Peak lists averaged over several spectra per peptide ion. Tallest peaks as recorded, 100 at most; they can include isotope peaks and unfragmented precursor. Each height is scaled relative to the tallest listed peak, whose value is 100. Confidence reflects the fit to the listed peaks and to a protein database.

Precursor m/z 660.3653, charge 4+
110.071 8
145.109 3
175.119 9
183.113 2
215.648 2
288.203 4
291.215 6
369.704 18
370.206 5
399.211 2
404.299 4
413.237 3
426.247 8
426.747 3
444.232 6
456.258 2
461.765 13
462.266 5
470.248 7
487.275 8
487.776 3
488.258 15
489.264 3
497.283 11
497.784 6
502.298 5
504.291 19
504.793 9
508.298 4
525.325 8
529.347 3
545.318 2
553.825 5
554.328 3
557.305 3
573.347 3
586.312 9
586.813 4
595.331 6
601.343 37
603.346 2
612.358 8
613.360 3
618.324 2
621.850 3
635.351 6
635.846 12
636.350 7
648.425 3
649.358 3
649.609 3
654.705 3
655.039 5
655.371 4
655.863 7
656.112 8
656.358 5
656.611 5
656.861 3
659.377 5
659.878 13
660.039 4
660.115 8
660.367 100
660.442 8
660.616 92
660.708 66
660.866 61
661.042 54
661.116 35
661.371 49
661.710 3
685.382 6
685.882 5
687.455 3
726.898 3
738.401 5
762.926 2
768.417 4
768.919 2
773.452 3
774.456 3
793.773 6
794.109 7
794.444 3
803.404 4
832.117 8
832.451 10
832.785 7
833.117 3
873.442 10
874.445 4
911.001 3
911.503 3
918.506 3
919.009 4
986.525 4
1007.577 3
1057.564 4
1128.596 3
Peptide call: [iTRAQ4plex]-DTLTSRPAQGVVTTLENVSPPRR
Confidence: 0.99
Formula: C109[13C]3H192N35[15N]O37; Order not shown by the fragments: T2-R6, P7-A8, T13-E16, N17-V18, P20-R22
Fragment annotation:
145.11  whole tag
175.12  y1
413.24  y7 2+
456.26  b3-H2O
508.30  y4-NH3
525.33  y4
557.31  b4-H2O
586.31  b10 2+
586.81  b10 2+ M+1
595.33  y5-NH3
612.36  y5
613.36  y5 M+1
635.35  y11 2+
635.85  b11 2+
636.35  b11 2+ M+1
655.86  precursor-H2O 4+
656.11  precursor-NH3 4+
656.36  precursor-NH3 4+ M+1
656.61  precursor-NH3 4+ M+2
656.86  precursor-NH3 4+ M+3
660.37  precursor 4+
660.62  precursor 4+ M+1
660.87  precursor 4+ M+2
661.12  precursor 4+ M+3
685.38  b12 2+
685.88  b12 2+ M+1
726.90  b13-H2O 2+
762.93  y14 2+
793.77  y22 3+
794.11  y22 3+ M+1
794.44  y22 3+ M+2
911.00  y17 2+
911.50  y17 2+ M+1
986.53  b8
1057.56  b19 2+

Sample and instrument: organism=Plasmodium falciparum. Fragment ions were generated by HCD.